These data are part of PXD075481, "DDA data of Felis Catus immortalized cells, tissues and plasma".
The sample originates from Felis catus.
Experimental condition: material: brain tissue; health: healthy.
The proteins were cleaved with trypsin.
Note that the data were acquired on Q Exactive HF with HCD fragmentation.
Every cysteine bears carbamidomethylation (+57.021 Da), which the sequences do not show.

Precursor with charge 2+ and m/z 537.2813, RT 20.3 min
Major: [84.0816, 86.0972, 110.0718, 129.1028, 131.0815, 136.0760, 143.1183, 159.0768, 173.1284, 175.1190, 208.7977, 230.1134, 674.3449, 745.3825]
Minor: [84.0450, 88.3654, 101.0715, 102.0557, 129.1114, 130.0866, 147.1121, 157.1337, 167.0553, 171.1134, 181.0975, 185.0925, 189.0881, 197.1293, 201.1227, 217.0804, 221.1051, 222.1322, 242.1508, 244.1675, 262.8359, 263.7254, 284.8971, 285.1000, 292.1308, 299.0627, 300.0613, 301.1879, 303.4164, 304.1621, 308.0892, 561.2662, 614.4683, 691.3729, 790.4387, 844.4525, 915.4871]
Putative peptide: SAAVALQEER (prob. 99%)
Mods: none
Molecular formula: C44H76N14O17
Bonds covered: 7 of 9
Species: Felis catus
Order taken from the database: S1-A2, Q7-E8
Peak assignments:
175.1190	y1
304.1621	y2
561.2662	y4
674.3449	y5
745.3825	y6
844.4525	y7
915.4871	y8
159.0768	b2
230.1134	b3
131.0815	a2
143.1183	internal AV-CO
171.1134	internal AV
242.1508	internal LQ
84.0450	immonium E-H2O
86.0972	immonium L/I
101.0715	immonium Q
102.0557	immonium E